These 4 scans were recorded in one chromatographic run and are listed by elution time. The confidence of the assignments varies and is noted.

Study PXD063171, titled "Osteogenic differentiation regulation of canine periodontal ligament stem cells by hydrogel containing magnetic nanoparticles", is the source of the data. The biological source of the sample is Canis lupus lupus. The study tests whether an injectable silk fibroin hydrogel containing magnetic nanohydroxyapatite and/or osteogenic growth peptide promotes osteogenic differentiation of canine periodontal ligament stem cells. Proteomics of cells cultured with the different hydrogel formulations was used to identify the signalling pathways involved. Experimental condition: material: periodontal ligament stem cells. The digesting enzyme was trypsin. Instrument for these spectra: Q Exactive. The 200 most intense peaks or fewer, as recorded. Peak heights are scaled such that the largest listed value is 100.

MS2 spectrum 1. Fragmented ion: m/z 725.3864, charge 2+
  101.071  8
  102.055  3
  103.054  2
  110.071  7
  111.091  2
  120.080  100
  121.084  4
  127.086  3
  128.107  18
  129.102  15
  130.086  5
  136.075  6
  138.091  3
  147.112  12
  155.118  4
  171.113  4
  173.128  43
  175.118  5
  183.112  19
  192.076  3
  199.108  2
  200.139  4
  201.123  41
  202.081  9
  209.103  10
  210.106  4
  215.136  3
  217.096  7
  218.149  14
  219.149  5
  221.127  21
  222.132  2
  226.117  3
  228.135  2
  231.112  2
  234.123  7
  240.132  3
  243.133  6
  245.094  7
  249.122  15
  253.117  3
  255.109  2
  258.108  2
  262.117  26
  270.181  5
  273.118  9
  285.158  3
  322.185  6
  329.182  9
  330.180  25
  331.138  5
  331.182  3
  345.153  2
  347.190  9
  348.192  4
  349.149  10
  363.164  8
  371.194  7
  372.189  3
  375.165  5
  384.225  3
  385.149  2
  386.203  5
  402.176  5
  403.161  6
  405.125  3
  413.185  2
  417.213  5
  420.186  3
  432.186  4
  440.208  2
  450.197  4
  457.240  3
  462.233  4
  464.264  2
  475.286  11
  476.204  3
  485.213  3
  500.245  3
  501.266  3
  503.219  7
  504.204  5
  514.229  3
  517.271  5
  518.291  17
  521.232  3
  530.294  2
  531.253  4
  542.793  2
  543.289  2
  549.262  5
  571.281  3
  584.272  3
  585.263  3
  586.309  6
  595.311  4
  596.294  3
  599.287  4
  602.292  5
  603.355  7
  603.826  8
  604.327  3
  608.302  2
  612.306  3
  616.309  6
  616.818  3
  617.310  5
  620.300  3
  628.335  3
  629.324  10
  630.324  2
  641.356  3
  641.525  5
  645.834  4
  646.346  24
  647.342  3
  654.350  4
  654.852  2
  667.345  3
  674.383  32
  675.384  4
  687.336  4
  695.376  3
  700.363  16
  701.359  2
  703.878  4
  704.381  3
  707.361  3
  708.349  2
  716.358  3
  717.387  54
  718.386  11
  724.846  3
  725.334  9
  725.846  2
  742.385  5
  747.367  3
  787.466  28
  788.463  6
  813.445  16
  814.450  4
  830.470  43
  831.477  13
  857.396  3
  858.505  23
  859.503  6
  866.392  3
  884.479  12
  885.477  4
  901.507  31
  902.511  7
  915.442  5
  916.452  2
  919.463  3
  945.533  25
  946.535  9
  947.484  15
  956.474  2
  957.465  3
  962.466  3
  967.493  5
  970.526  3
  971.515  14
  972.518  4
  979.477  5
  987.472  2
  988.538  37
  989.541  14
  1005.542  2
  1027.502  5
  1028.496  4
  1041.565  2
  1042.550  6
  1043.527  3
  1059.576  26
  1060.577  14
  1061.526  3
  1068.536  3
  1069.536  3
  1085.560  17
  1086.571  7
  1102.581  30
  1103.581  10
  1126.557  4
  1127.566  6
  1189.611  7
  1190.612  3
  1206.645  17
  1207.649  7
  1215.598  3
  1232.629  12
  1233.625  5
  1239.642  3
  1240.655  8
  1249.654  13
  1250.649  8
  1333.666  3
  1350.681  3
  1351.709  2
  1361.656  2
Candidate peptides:
1) VTFNSALAQK[Carbamyl]EAK - 90%
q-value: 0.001
Peak identities: y1 (147.112), y2 (218.149), y3 (347.190), y4 (518.291), y5 (646.346), y6 (717.387), y7 (830.470), y8 (901.507), y9 (988.538), y10 (1102.581), y11 (1249.654), b2 (201.123), b4 (462.233), b5 (549.262), b6 (620.300), b11 (1232.629), y1-H2O (129.102), y1-NH3 (130.086), y2-H2O (200.139), y3-H2O (329.182), y4-NH3 (501.266), y5-H2O (628.335), y5-NH3 (629.324), y6-NH3 (700.363), y7-NH3 (813.445), y8-NH3 (884.479), y9-H2O (970.526), y9-NH3 (971.515), y10-H2O^2 (542.793), y12-NH3 (1333.666), y12-NH3^2 (667.345), b2-H2O (183.112), b3-H2O (330.180), b5-H2O (531.253), b6-H2O (602.292), b7-NH3 (716.358), b10-H2O (1085.560), b10-H2O^2 (543.289), b11-NH3 (1215.598), b11-NH3^2 (608.302), a2 (173.128), int NS (202.081), int TF-CO (221.127), int TF-H2O (231.112), int FN-CO (234.123), int TF (249.122), int NSA-H2O (255.109), int FN (262.117), int NSA (273.118), int FNS-H2O (331.138), int TFN-H2O (345.153), int FNS (349.149), int TFN (363.164), int K[Carbamyl]EA (372.189), int ALAQ (384.225), int NSAL (386.203), int FNSA (420.186), int TFNS (450.197), int AQK[Carbamyl]E (500.245), immonium Q (101.071), immonium E (102.055), immonium F (120.080), immonium F isotope (121.084), int TF-CO isotope (222.132), b3-H2O isotope (331.182), y3 isotope (348.192), y5-NH3 isotope (630.324), y6 isotope (718.386), y7-NH3 isotope (814.450), y7 isotope (831.477), y8-NH3 isotope (885.477), y8 isotope (902.511), y9-NH3 isotope (972.518), y9 isotope (989.541), b10-H2O isotope (1086.571), y10 isotope (1103.581), b11 isotope (1233.625), y11 isotope (1250.649)

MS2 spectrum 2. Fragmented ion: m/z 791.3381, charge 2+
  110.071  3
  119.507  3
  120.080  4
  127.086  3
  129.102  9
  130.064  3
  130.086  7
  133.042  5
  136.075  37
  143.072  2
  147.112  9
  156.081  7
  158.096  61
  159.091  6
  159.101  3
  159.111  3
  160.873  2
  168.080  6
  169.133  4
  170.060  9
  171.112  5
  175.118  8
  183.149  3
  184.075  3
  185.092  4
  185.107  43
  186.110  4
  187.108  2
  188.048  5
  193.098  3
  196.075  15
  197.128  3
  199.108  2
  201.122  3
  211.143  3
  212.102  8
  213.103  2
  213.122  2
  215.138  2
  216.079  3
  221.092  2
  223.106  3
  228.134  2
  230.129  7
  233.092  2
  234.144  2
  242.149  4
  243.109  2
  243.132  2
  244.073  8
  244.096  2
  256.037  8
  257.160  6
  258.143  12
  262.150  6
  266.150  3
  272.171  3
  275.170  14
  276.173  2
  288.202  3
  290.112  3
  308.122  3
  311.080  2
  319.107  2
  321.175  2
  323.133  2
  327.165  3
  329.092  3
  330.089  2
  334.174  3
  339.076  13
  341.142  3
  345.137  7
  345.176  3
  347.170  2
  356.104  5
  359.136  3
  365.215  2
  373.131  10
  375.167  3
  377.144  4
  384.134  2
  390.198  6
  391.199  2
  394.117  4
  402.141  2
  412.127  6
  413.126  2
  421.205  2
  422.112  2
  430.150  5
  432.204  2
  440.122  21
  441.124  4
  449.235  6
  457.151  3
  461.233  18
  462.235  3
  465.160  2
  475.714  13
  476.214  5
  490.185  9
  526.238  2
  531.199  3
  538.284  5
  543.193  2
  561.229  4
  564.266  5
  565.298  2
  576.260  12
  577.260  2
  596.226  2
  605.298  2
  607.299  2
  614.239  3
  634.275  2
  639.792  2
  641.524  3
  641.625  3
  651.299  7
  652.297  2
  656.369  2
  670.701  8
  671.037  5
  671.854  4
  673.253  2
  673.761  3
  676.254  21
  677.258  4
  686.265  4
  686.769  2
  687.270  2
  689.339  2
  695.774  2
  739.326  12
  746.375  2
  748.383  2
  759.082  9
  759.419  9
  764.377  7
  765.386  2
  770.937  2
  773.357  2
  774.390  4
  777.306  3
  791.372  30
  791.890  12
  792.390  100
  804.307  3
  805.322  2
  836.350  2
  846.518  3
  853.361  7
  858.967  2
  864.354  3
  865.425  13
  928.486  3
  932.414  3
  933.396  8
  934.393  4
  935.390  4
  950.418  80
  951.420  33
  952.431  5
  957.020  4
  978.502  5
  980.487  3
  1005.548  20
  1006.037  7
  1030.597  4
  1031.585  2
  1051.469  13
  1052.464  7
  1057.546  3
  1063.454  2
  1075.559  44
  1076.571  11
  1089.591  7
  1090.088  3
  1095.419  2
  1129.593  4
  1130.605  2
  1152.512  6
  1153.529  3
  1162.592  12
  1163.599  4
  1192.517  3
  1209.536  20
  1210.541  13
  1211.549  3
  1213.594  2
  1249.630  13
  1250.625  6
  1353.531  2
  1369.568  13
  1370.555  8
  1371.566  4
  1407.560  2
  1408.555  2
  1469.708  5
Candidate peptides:
1) [Delta:H(2)C(2)]-WC[Carbamidomethyl]GTTPNYDADQK - 85%
2) anything else - 15%
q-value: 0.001
Peak identities: y1 (147.112), y2 (275.170), y3 (390.198), y4 (461.233), y5 (576.260), y6 (739.326), y7 (853.361), y8 (950.418), y8^2 (475.714), y9 (1051.469), y9^2 (526.238), y10 (1152.512), y11 (1209.536), y12 (1369.568), b1 (213.103), b2 (373.131), b3 (430.150), b4 (531.199), y1-H2O (129.102), y1-NH3 (130.086), y2-H2O (257.160), y2-NH3 (258.143), y7-NH3 (836.350), y8-H2O (932.414), y8-NH3 (933.396), y11-NH3 (1192.517), b5-H2O (614.239), a1 (185.107), a2 (345.137), int C[Carbamidomethyl]GT (319.107), int PNY (375.167), int YDAD (465.160), int TPNY (476.214), int PNYDA (561.229), int PNYDAD (676.254), immonium C(cam) (133.042), immonium Y (136.075), immonium W (159.091), a1 isotope (186.110), y2 isotope (276.173), y3 isotope (391.199), y4 isotope (462.235), y5 isotope (577.260), int PNYDAD isotope (677.258), y8-NH3 isotope (934.393), y8-NH3 2nd isotope (935.390), y8 isotope (951.420), y8 2nd isotope (952.431), y9 isotope (1052.464), y11 isotope (1210.541), y11 2nd isotope (1211.549)

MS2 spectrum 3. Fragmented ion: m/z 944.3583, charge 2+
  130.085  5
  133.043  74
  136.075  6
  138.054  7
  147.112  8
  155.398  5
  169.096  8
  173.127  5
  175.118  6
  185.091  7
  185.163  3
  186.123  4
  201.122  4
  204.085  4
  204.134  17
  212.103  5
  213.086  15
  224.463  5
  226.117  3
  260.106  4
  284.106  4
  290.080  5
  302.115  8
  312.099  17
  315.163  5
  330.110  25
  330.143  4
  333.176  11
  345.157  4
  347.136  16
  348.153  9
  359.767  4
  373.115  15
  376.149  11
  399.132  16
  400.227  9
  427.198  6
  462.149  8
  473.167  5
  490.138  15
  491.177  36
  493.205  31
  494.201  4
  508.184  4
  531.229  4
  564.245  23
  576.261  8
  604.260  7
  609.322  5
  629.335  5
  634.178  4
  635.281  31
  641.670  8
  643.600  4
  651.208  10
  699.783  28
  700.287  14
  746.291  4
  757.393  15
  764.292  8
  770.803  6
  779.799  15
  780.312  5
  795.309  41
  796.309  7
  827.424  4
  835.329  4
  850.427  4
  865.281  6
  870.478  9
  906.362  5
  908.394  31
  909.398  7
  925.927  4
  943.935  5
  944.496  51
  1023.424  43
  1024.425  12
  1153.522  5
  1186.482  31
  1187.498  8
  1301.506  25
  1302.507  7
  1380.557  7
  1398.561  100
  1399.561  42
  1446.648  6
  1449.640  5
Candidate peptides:
1) C[Pyro-carbamidomethyl]SVC[Carbamidomethyl]PDYDLC[Carbamidomethyl]AAC[Carbamidomethyl]EGK - 70%
2) anything else - 30%
Peak identities: y1 (147.112), y2 (204.134), y3 (333.176), y4 (493.205), y5 (564.245), y6 (635.281), y7 (795.309), y8 (908.394), y9 (1023.424), y10 (1186.482), y11 (1301.506), y12 (1398.561), y12^2 (699.783), y13^2 (779.799), b3 (330.110), b4 (490.138), b7 (865.281), y1-NH3 (130.085), y2-H2O (186.123), y3-H2O (315.163), y12-H2O (1380.557), b3-H2O (312.099), a3 (302.115), a4 (462.149), int PD-CO (185.091), int PD (213.086), int VC[Carbamidomethyl] (260.106), int C[Carbamidomethyl]E (290.080), int LC[Carbamidomethyl]A (345.157), int SVC[Carbamidomethyl] (347.136), int C[Carbamidomethyl]PD (373.115), int PDY (376.149), int PDYD (491.177), int PDYDL (604.260), int PDYDLC[Carbamidomethyl] (764.292), immonium C(cam) (133.043), immonium Y (136.075), y12^2 isotope (700.287), y7 isotope (796.309), y8 isotope (909.398), y9 isotope (1024.425), y11 isotope (1302.507), y12 isotope (1399.561)

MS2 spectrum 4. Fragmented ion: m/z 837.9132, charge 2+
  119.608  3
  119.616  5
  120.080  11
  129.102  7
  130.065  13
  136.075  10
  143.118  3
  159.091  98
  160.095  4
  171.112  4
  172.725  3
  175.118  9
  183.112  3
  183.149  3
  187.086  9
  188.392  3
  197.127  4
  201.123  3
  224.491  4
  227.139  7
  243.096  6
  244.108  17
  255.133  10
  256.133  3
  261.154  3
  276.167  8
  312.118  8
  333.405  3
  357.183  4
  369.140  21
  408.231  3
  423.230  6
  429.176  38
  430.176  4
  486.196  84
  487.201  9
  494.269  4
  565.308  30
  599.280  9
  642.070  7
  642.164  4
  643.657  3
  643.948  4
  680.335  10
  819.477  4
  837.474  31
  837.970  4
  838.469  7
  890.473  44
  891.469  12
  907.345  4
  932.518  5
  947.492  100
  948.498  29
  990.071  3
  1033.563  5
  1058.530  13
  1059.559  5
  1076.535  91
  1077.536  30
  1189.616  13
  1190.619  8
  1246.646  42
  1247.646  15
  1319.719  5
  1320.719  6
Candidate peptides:
1) [Formyl]-DVWGIEGPIDAAFTR - 90%
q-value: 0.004
Peak identities: y1 (175.118), y2 (276.167), y3 (423.230), y4 (494.269), y5 (565.308), y6 (680.335), y8 (890.473), y9 (947.492), y10 (1076.535), y11 (1189.616), y12 (1246.646), b2 (243.096), b3 (429.176), b4 (486.196), b5 (599.280), y10-H2O (1058.530), int GI-CO (143.118), int GI (171.112), int WG (244.108), immonium F (120.080), immonium W (159.091), immonium W isotope (160.095), b3 isotope (430.176), b4 isotope (487.201), y8 isotope (891.469), y9 isotope (948.498), y10 isotope (1077.536), y11 isotope (1190.619), y12 isotope (1247.646)